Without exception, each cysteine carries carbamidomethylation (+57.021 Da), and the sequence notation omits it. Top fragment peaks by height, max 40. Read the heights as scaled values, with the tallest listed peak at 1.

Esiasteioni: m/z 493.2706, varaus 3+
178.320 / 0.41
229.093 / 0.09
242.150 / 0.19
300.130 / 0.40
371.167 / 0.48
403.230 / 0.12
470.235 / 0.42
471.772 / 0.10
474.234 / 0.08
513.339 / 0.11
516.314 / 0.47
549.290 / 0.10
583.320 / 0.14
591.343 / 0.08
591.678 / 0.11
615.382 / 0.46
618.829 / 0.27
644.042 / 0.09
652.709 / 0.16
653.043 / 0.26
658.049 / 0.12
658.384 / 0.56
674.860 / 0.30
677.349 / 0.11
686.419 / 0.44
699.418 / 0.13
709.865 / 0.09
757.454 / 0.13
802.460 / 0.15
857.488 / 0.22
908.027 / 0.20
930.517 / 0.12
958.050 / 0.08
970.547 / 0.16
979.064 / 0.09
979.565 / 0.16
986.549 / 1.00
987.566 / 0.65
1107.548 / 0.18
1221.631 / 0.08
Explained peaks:
* 618.829 = y10++
* 549.290 = z5
* 677.349 = z6
* 1107.548 = z9
* 242.150 = b2
* 802.460 = c6
* 930.517 = c7
* 674.860 = c11++
* 1221.631 = z10+H
Candidates, best first:
1. LQLFPWQHPPSK, 90%
Monoisotopic mass: 1476.7878 Da
Precursor mass error: +1.5 ppm
Matched intensity: 16%

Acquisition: Conditions of this sample: organism: Homo sapiens; method: Orbitrap Fusion Lumos, trypsin digest, EThcD. Protein digestion was performed with trypsin. Peptide fragmentation: EThcD.